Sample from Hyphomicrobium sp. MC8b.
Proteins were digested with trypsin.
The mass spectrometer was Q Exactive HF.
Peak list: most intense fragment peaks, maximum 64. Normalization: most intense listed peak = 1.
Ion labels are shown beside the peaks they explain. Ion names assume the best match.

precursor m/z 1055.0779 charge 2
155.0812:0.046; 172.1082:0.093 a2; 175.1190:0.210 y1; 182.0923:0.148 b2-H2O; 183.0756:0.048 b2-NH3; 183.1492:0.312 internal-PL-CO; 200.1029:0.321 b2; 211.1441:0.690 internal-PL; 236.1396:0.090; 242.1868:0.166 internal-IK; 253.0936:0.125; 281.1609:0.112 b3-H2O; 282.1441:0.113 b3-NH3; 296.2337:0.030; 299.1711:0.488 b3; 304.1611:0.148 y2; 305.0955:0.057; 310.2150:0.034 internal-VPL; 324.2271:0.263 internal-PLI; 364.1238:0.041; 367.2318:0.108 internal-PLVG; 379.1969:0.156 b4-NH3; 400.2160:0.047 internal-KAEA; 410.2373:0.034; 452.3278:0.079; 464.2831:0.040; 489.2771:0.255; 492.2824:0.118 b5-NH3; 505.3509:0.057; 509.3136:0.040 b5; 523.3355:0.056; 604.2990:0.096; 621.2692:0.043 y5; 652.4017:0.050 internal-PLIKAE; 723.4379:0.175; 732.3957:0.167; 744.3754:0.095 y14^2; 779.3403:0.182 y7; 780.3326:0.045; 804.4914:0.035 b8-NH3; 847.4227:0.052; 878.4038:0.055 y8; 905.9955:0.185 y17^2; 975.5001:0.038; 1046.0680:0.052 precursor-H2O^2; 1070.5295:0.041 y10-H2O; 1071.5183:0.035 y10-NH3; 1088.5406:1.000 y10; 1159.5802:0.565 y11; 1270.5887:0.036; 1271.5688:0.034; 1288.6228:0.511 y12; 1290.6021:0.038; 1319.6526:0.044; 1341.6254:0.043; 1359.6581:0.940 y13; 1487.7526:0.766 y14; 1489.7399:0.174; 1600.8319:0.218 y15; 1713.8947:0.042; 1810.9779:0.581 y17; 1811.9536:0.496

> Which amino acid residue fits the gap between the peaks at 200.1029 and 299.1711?
The two peaks differ by 99.0682; this matches valine (V), residue mass 99.0684.

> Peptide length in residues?
Length: 20 residues.

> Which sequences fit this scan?
QAVPLIKAEAPLVGTGMEER, probability 99%

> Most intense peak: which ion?
That's y10 at m/z 1088.5406, in other words the last 10 residues (PLVGTGMEER), charge 1+.

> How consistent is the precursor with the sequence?
The theoretical value, m/z 1055.0723, yields a relative error of +5.3 ppm.

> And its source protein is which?
DNA-directed RNA polymerase subunit beta (rpoB, A0A1I7NCW8, Hyphomicrobium facile), residues 697 to 716 (not unique: other genes encoding it, 1).